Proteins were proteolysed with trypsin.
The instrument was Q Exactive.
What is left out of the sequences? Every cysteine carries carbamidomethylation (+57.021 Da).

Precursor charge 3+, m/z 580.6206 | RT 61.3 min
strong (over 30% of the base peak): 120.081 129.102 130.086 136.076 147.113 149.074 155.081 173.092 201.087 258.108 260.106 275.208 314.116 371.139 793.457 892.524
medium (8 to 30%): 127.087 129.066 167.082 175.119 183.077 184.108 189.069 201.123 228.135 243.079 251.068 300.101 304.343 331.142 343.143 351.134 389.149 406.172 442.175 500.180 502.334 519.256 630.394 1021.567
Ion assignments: y1 = 147.113, y2 = 275.208, y4 = 502.334, y5 = 630.394, y6 = 793.457, y7 = 892.524, y8 = 1021.567, b2 = 201.087, y1-H2O = 129.102, y1-NH3 = 130.086, b2-H2O = 183.077, b3-H2O = 314.116, b4-H2O = 442.175, a2 = 173.092, int(GA) = 129.066, int(MG) = 189.069, int(NL) = 228.135, int(GAE) = 258.108, int(MQ) = 260.106, int(AMQ) = 331.142, int(MGAE) = 389.149, int(YQN) = 406.172, int(YQNL) = 519.256, immonium Y = 136.076
Proposed peptide: EAMQMGAEVYQNLKK
Chance of being right: 99%
Molecular formula: C74H122N20O24S2; Backbone bonds with an ion: 8 of 14; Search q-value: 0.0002; Observed mass: 1738.840 Da